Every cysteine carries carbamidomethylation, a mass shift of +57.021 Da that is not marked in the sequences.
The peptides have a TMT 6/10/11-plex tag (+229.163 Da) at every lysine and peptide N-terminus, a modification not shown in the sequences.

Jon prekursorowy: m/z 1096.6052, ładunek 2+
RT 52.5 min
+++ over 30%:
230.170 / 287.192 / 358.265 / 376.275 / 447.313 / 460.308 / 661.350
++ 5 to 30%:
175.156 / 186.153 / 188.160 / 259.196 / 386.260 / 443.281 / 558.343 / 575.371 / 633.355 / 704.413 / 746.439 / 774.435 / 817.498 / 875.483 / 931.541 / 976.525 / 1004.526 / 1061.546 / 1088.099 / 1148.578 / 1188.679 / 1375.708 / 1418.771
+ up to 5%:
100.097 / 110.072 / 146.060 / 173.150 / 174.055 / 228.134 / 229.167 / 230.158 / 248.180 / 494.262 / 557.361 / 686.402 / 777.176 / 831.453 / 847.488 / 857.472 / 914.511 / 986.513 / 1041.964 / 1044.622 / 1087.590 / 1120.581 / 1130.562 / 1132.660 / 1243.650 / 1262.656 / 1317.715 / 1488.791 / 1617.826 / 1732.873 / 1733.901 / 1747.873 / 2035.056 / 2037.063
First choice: GVGW[+31.9898]LTEGSLNLEQAK - fairly confident, 90%
Mass error: +3.1 ppm; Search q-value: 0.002; Protein's organism: Mus musculus; Order not fixed by the main ion series: none
Identified fragments: 228.134 = int. LN; 230.170 = cleaved tag; 259.196 = a1; 287.192 = b1; 358.265 = a2; 376.275 = y1; 386.260 = b2; 443.281 = b3; 447.313 = y2; 557.361 = y3-H2O; 558.343 = y3-NH3; 575.371 = y3; 633.355 = a4; 661.350 = b4; 686.402 = y4-H2O; 704.413 = y4; 746.439 = a5; 774.435 = b5; 817.498 = y5; 847.488 = a6; 857.472 = b6-H2O; 875.483 = b6; 914.511 = y6-NH3; 931.541 = y6; 976.525 = a7; 986.513 = b7-H2O; 1004.526 = b7; 1044.622 = y7; 1061.546 = b8; 1087.590 = prec-H2O^2; 1088.099 = prec-H2O^2 M+1; 1120.581 = a9; 1130.562 = b9-H2O; 1148.578 = b9; 1188.679 = y9; 1243.650 = b10-H2O; 1317.715 = y10; 1375.708 = b11; 1418.771 = y11; 1488.791 = b12; 1617.826 = b13

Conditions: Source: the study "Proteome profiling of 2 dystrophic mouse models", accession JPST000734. The biological material was derived from Mus musculus. The enzyme used for digestion was trypsin. Instrument: Q Exactive, HCD.